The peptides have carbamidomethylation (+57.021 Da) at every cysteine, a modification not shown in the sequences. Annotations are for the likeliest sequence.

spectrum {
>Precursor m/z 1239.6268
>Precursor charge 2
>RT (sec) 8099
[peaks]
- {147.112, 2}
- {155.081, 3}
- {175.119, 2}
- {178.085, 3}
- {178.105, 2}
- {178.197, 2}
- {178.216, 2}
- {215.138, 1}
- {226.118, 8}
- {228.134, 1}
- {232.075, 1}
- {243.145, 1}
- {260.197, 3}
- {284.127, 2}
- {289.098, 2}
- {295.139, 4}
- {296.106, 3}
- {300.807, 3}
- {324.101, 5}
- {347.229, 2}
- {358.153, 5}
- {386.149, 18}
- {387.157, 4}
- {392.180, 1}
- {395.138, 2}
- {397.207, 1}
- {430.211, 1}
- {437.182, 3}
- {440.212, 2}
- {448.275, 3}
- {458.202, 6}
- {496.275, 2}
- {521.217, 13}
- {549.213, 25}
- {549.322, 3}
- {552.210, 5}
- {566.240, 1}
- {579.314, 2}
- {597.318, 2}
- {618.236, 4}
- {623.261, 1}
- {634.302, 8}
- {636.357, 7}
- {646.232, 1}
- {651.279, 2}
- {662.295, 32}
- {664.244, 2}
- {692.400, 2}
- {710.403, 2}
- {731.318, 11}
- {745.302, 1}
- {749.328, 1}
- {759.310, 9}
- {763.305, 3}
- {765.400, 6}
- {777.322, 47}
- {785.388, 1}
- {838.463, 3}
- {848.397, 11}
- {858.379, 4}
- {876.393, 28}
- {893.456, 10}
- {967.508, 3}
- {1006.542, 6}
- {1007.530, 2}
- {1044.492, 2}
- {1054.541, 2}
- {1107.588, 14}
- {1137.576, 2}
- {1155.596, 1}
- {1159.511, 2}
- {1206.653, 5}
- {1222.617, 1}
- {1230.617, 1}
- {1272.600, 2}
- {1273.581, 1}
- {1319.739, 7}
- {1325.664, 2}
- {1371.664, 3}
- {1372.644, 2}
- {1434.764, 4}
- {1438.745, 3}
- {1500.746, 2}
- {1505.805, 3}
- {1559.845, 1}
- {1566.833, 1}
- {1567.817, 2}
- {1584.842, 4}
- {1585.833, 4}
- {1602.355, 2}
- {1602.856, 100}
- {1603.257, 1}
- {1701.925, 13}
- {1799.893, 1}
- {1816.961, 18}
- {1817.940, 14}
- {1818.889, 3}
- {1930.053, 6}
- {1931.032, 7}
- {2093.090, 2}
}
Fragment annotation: y1 147.112, b2 155.081, internal-TL 215.138, b3 226.118, internal-AC 232.075, y2 260.197, internal-GAC 289.098, internal-CY-CO 296.106, internal-CY 324.101, y3 347.229, a4 358.153, b4 386.149, internal-YID 392.180, internal-ACY 395.138, internal-PADL 397.207, internal-CYI 437.182, y4 448.275, internal-PADLV 496.275, a5 521.217, b5 549.213, y5 549.322, internal-CYID 552.210, a6 634.302, y6 636.357, b6 662.295, a7 749.328, b7-H2O 759.310, y7 765.400, b7 777.322, a8 848.397, b8-H2O 858.379, b8 876.393, y8 893.456, y9 1006.542, b10 1044.492, y10 1107.588, b11 1159.511, y11 1206.653, precursor-H2O²⁺ 1230.617, b12 1272.600, y12 1319.739, b13 1371.664, y13 1434.764, y14 1505.805, y15-H2O 1584.842, y15-NH3 1585.833, y15 1602.856, y16 1701.925, y17 1816.961, y18 1930.053, y19 2093.090
What it could be:
1) PGACYIDVPADLVTLQESTTSIK 0.99
Calculated monoisotopic mass: 2477.2360 Da | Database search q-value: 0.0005 | Protein: 2-hydroxyacyl-CoA lyase 1 (Hacl1, Q8CHM7) | Location: 166-188 | Measured neutral mass: 2477.239 Da

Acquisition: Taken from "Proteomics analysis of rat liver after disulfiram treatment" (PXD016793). Sample: Rattus norvegicus. Sample details: strain: Sprague-Dawley; material: liver; treatment: disulfiram; dose: 100 mg/kg body weight; medium: standard diet; time: 12 weeks. Enzyme used for proteolysis: trypsin. MS instrument: Q Exactive | fragmentation: HCD.